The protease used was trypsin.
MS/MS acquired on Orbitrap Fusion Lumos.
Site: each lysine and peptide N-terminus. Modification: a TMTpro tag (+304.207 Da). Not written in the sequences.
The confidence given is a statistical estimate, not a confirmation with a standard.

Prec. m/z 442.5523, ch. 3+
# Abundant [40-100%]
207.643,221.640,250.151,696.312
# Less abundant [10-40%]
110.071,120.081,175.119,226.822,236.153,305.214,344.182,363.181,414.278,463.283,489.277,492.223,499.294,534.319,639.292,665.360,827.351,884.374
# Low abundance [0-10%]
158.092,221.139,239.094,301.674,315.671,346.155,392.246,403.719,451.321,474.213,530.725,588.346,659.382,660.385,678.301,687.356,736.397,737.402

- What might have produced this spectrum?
  HGMGFEGMR
Estimated confidence: almost certain, 99%
Lower-ranked matches: n/a

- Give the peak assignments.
  immonium H = 110.07 | immonium F = 120.08 | y1-NH3 = 158.09 | y1 = 175.12 | b1^2 = 221.64 | b2^2 = 250.15 | tag ion = 305.21 | b3^2 = 315.67 | b4^2 = 344.18 | y3-NH3 = 346.16 | y3 = 363.18 | a1 = 414.28 | y4-H2O = 474.21 | y4 = 492.22 | b2 = 499.29 | y5 = 639.29 | y6-H2O = 678.30 | b4 = 687.36 | y6 = 696.31 | y7 = 827.35 | y8 = 884.37
Looks chimeric with: SAAMAVSVQR (3+, m/z 441.92): b2 = 463.28 | y4 = 489.28 | b3 = 534.32 | y5 = 588.35 | y6 = 659.38 | b4 = 665.36 | b5 = 736.40